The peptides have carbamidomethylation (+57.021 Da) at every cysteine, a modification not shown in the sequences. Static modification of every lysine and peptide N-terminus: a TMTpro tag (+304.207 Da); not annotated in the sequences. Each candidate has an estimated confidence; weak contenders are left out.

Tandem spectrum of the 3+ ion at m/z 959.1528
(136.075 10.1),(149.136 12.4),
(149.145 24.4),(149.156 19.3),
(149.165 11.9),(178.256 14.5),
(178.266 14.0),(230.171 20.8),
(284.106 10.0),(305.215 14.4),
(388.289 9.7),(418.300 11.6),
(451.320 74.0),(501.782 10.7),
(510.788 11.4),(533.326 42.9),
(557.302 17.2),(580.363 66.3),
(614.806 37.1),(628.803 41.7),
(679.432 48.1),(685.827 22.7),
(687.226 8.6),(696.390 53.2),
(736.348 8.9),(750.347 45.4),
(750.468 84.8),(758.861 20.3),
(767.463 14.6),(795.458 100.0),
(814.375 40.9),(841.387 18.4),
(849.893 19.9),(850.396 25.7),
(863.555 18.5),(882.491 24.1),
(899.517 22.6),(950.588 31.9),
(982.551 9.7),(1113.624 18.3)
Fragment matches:
y1	451.320
y2	580.363
y3	679.432
y4	750.468
y5	863.555
y6	950.588
b1	418.300
b2	533.326
b3	696.390
b4	795.458
b5	882.491
a4	767.463
imm(Y)	136.075
whole tag	305.215
Plausible peptides:
#1 LDYVSM[Oxidation]MCNEQAYSIAVEK 50%
#2 LDYVSMM[Oxidation]CNEQAYSIAVEK 40%
The peaks do not settle the modification site.

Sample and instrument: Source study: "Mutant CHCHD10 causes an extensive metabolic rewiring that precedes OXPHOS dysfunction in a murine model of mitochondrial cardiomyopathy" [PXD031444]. Sampled organism(s): Mus musculus. The sample: material: heart. Protease used: trypsin. Instrument: Orbitrap Fusion Lumos; fragmentation: HCD.